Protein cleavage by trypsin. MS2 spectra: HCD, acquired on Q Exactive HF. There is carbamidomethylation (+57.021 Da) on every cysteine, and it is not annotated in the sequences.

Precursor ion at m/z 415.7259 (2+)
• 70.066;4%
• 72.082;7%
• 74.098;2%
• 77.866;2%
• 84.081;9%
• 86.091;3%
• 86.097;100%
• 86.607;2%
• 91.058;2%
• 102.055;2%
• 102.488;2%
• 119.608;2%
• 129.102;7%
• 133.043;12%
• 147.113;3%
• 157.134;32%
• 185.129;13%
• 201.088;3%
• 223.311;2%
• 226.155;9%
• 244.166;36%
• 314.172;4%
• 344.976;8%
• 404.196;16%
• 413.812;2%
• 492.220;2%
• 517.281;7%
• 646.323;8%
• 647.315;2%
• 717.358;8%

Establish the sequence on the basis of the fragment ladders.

Taking the precursor at m/z 415.7259 with its charge of 2+, we get a neutral mass of 829.437 Da.

The y-ion series, read from the C-terminus, with a start of 19.018 (water plus a proton):
y1 147.113: +128.095 = K
y2 244.166: +97.053 = P
y3 404.196: +160.030 = C(+57.02)
y4 517.281: +113.085 = L/I
y5 646.323: +129.042 = E
y6 717.358: +71.035 = A
From the end of the y ladder to the whole peptide (MH+): 113.09 = L/I

The b series is read from the N-terminus and starts from a proton (1.007):
b2 185.129: +184.122 = a gap that could be A + L/I
b3 314.172: +129.043 = E

The matched peptide reads LAEICPK and has a calculated mass of 829.437 Da. Caveat: nothing in these steps tells L from I.

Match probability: 99%
Ions assigned:
- y1, 147.11
- y2, 244.17
- y3, 404.20
- y4, 517.28
- y5, 646.32
- y6, 717.36
- b2, 185.13
- b3, 314.17
- y1-18, 129.10
- y2-18, 226.16
- a2, 157.13
- AE internal, 201.09
- Imm-P, 70.07
- Imm-K-17, 84.08
- Imm-L/I, 86.10
- Imm-E, 102.06
- Imm-C(cam), 133.04